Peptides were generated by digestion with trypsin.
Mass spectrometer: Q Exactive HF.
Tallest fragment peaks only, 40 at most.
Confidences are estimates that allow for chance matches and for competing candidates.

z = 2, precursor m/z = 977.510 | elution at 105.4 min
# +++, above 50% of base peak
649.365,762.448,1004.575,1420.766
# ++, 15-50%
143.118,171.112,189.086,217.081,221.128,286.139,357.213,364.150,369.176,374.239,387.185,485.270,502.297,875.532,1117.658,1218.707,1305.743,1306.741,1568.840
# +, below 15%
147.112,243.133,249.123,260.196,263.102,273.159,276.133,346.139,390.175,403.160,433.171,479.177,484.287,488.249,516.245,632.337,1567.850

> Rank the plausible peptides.
1. GLDTFDSTIEIIFQNLK (confidence 0.99)

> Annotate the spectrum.
143.118 a2
147.112 y1
171.112 b2
189.086 internal ST
217.081 internal DT
221.128 internal TF-CO
243.133 internal IE
249.123 internal TF
260.196 y2
263.102 internal FD
276.133 internal FQ
286.139 b3
346.139 internal DTF-H2O
357.213 y3-NH3
364.150 internal DTF
369.176 b4-H2O
374.239 y3
387.185 b4
390.175 internal FQN
479.177 internal DTFD
484.287 y4-H2O
485.270 y4-NH3
502.297 y4
516.245 b5-H2O
632.337 y5-NH3
649.365 y5
762.448 y6
875.532 y7
1004.575 y8
1117.658 y9
1218.707 y10
1305.743 y11
1306.741 y11 isotope
1420.766 y12

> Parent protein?
Short palate, lung and nasal epithelium carcinoma-associated protein 2B (SPLUNC2B, P79125), residues 40 to 56 (not unique: other genes encoding it, 1).

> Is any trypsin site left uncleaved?
Zero missed sites.

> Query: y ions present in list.
y1, y2, y3, y4, y5, y6, y7, y8, y9, y10, y11 and y12.